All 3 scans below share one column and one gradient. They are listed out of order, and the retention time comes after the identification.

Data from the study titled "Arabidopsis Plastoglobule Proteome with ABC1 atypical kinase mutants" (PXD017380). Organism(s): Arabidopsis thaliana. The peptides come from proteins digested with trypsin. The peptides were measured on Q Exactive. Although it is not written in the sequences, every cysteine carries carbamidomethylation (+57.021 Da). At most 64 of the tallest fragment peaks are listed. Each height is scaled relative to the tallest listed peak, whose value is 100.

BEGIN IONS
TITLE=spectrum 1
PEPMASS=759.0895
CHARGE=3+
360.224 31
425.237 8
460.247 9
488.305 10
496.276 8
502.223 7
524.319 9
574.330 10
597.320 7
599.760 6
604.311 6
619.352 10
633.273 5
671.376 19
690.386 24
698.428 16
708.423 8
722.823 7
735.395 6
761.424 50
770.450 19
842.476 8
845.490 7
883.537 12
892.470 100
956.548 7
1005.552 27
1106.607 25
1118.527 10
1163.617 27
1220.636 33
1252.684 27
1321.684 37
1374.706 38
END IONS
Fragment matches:
488.305	y4
619.352	y5
690.386	y6
761.424	y7
892.470	y8
1005.552	y9
1106.607	y10
1163.617	y11
1220.636	y12
1321.684	y13
360.224	b3
574.330	b5
671.376	b6
770.450	b7
883.537	b8
1374.706	y14-H2O
842.476	y17-H2O^2+
1252.684	b13-H2O
425.237	int. LVDP
Candidate: VFLVDPVLATGGTIMAAMDLLK (confidence 99%)
Recorded at 54.1 min

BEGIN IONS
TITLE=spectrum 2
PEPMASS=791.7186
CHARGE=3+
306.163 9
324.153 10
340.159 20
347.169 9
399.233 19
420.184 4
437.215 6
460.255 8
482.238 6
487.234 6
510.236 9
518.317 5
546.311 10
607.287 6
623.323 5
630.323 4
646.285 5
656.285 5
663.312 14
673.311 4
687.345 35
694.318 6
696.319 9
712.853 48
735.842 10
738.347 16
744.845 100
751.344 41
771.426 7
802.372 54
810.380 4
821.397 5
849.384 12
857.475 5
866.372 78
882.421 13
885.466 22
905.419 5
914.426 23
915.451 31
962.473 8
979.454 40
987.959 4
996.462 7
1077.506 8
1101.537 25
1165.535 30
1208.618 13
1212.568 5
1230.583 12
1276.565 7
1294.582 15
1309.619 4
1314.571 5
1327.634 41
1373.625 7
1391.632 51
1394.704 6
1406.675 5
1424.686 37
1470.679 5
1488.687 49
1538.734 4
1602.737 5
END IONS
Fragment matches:
347.169	y3
460.255	y4
607.287	y5
694.318	y6
751.344	y7
866.372	y8
979.454	y9
1165.535	y10
1294.582	y11
1391.632	y12
696.319	y12^2+
1488.687	y13
744.845	y13^2+
1602.737	y14
914.426	y17^2+
987.959	y18^2+
546.311	b4
771.426	b7
885.466	b8
1208.618	b11
1394.704	b12
630.323	y6-CH4SO
687.345	y7-CH4SO
802.372	y8-CH4SO
1101.537	y10-CH4SO
1230.583	y11-CH4SO
1276.565	y11-H2O
1327.634	y12-CH4SO
1373.625	y12-H2O
1424.686	y13-CH4SO
1470.679	y13-H2O
712.853	y13-CH4SO^2+
735.842	y13-H2O^2+
1538.734	y14-CH4SO
882.421	y17-CH4SO^2+
905.419	y17-H2O^2+
518.317	a4
857.475	a8
437.215	int. PGANP
510.236	int. PPEW
623.323	int. PPEWL
738.347	int. PPEWLD
Candidate: LVWFPGANPPEWLDGSM[Oxidation]IGDR (confidence 99%)
Recorded at 45.3 min

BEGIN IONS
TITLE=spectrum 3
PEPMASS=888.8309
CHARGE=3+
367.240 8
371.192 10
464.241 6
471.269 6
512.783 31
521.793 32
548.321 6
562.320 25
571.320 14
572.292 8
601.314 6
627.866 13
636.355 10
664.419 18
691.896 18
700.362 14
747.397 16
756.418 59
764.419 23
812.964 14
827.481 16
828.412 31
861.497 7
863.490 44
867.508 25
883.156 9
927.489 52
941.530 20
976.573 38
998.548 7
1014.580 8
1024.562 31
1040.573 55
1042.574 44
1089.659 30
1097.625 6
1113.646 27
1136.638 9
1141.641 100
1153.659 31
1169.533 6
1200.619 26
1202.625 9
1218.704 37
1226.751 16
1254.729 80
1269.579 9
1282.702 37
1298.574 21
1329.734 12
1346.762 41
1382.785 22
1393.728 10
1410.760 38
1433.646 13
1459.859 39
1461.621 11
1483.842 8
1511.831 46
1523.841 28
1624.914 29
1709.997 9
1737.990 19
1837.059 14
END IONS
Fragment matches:
700.362	y5
828.412	y6
927.489	y7
464.241	y7^2+
1040.573	y8
1153.659	y9
1282.702	y10
1410.760	y11
1523.841	y12
664.419	b6
827.481	b7
941.530	b8
471.269	b8^2+
1042.574	b9
521.793	b9^2+
1141.641	b10
571.320	b10^2+
1254.729	b11
627.866	b11^2+
1382.785	b12
691.896	b12^2+
1511.831	b13
756.418	b13^2+
1624.914	b14
812.964	b14^2+
1737.990	b15
1837.059	b16
764.419	y6-CH4SO
863.490	y7-CH4SO
976.573	y8-CH4SO
1089.659	y9-CH4SO
1136.638	y9-NH3
1218.704	y10-CH4SO
1346.762	y11-CH4SO
1393.728	y11-NH3
1024.562	b9-H2O
512.783	b9-H2O^2+
562.320	b10-H2O^2+
1014.580	a9
1113.646	a10
1483.842	a13
1709.997	a15
883.156	parent-NH3^3+
371.192	int. LQE
Candidate: RPIPSIYNTVLQELIVQQHLM[Oxidation]R (confidence 99%)
Recorded at 40.8 min